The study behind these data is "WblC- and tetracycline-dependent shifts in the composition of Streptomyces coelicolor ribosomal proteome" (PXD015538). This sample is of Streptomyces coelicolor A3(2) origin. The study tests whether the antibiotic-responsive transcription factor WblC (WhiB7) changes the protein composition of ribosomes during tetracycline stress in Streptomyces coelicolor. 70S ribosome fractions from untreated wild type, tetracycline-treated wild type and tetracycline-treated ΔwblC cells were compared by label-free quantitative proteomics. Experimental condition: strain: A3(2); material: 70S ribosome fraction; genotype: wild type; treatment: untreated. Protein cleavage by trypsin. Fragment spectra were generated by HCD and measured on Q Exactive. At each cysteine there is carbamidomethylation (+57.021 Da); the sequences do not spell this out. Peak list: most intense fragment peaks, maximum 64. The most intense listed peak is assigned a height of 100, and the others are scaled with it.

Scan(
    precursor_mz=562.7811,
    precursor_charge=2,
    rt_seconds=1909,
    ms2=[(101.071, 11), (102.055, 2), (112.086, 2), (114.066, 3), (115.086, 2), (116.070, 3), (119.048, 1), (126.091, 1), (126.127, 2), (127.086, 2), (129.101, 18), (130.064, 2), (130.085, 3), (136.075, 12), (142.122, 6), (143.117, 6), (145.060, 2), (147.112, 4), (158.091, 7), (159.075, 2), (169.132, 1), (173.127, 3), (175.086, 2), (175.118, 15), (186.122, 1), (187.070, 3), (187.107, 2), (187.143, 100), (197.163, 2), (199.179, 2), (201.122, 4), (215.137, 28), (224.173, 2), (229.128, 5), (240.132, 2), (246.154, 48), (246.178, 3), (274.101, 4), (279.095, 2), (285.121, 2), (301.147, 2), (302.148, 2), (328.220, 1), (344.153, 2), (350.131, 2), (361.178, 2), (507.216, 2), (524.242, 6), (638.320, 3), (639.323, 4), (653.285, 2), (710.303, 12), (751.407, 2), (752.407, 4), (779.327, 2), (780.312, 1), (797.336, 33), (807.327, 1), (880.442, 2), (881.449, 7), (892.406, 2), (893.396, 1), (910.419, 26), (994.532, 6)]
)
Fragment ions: 175.118: y(1) +R, 246.154: y(2) +A, 361.178: y(3) +D, 524.242: y(4) +Y, 653.285: y(5) +E, 710.303: y(6) +G, 797.336: y(7) +S, 910.419: y(8) +L, 215.137: b(2) +TL, 328.220: b(3) +L, 158.091: y(1)-NH3, 229.128: y(2)-NH3, 344.153: y(3)-NH3, 507.216: y(4)-NH3, 779.327: y(7)-H2O, 780.312: y(7)-NH3, 892.406: y(8)-H2O, 893.396: y(8)-NH3, 187.143: a(2), 145.060: int SG, 159.075: int GE-CO, 173.127: int LS-CO, 187.070: int GE, 201.122: int LS, 274.101: int SGE, 279.095: int YD, 350.131: int GEY, 102.055: imm E, 112.086: imm R-NH3, 136.075: imm Y
Ranked matches: {"TLLSGEYDAR": "near certain, 99%"}
Mods: none
Chemical formula: C48H77N13O18
Precursor mass error: -2.9 ppm
Bonds covered: 8 of 9
Taxon: Streptomyces coelicolor
Neutral mass: 1123.548 Da
Order not shown by the fragments: T1-L2